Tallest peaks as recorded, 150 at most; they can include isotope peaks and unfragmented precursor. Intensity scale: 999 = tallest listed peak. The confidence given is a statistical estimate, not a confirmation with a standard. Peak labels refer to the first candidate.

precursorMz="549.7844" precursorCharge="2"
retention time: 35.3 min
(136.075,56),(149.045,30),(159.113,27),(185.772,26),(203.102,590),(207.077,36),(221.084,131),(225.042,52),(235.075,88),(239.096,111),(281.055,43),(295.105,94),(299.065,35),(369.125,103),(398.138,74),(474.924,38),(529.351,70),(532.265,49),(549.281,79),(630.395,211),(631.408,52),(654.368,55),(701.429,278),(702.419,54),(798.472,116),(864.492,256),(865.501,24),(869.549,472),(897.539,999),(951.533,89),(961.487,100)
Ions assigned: 529.351 y4+, 630.395 y5+ +T, 701.429 y6+ +A, 864.492 y7+ +Y, 951.533 y8+ +S, 235.075 b2+ +M[+15.9949]S, 398.138 b3+ +Y, 207.077 a2+, 136.075 imm Y, 865.501 y7+ iso1
Likeliest peptide: M[+15.9949]SYATLQLR, probability 0.99
Modified residues: oxidation on M1 | Elemental formula: C47H79N13O15S | Error: +0.3 ppm | Protein's organism: Drosophila melanogaster

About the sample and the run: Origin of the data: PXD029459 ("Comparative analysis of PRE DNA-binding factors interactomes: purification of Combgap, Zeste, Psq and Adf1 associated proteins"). Taxonomy: Drosophila melanogaster. Sample details: strain: S2 cells; material: nuclear extract; extract: immunoprecipitation eluate. Cleavage enzyme: trypsin. The mass spectrometer was Orbitrap Fusion Lumos.